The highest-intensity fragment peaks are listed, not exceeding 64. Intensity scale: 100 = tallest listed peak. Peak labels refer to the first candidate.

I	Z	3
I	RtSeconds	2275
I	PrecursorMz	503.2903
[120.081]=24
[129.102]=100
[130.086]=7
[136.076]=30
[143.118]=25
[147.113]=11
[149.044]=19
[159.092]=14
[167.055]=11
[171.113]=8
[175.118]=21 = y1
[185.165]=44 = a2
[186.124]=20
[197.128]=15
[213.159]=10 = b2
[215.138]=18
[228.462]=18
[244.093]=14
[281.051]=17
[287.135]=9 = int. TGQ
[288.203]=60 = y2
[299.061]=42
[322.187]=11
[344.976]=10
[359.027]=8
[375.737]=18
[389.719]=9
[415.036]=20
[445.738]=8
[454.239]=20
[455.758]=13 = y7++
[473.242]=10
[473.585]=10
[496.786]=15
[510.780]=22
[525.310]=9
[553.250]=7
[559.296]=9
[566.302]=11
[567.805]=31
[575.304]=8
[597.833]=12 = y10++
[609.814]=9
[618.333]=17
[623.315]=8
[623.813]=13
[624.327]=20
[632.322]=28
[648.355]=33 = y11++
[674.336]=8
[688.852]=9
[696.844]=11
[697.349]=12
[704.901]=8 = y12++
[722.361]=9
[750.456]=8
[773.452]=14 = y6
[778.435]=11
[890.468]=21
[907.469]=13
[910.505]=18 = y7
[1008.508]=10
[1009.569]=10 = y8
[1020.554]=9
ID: VLTGQVHELKDLR
Probability: 99%
Mods: none
Formula: C66H114N20O20
Precursor error: -1.8 ppm
Backbone bonds with an ion: 8 of 12
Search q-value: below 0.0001
From protein: Ceramide synthase 1 (CERS1, P27544)
Location: 309-321
Neutral mass: 1506.849 Da
Residues the ladder does not order: G4-Q5, E8-D11

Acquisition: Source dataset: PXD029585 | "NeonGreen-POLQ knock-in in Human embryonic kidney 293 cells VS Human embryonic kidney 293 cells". Species of origin: Homo sapiens. Recorded for this sample: strain: HEK-293T; material: nuclear extract; extract: mNeonGreen-Trap immunoprecipitation. Digestion protease: trypsin. Which instrument and fragmentation? Orbitrap Exploris 480 and HCD.